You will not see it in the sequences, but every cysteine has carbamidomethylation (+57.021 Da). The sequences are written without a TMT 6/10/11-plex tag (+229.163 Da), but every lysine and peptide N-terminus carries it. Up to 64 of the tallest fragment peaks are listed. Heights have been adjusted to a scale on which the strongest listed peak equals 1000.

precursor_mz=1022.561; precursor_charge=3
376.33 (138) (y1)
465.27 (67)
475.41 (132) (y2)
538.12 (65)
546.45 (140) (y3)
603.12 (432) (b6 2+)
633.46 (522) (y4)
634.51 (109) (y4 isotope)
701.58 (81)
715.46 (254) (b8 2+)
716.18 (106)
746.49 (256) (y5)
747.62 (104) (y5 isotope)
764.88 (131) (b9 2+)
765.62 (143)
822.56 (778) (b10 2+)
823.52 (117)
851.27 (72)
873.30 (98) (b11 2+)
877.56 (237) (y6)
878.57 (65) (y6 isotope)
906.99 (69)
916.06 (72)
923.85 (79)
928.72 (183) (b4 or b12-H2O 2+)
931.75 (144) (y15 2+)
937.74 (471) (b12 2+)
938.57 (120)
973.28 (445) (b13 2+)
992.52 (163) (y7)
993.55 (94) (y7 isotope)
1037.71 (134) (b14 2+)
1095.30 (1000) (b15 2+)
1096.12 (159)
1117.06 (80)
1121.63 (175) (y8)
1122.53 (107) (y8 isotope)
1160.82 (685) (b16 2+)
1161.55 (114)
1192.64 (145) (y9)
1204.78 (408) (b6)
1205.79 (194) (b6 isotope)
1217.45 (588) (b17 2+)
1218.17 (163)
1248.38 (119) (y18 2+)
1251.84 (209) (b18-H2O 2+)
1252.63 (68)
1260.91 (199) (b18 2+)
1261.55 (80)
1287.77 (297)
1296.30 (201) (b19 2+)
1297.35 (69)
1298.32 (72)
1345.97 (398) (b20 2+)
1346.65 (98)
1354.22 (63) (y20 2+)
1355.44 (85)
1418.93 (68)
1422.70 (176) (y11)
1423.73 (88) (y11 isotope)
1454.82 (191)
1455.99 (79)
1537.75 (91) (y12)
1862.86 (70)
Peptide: EIVKFEPQVDTEAEDMISAVK - confident, 99%
Molecular formula: C128[13C]12H228N27[15N]3O43S
Monoisotopic mass: 3064.6611 Da
Explained intensity: 79%
Bonds covered: 16 of 20
From protein: Tyrosine-protein kinase BAZ1B (BAZ1B, Q9UIG0)
Species: Homo sapiens
Observed mass: 3064.661 Da
Residues whose order the peaks leave open: I2-V3, K4-E6, P7-Q8

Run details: Material from Homo sapiens was analysed. Recorded for this sample: fraction: 2. The digest was prepared with trypsin. How were the spectra acquired? On Orbitrap Fusion Lumos, using CID. Fragments were measured at unit resolution, so match them within 0.5 m/z.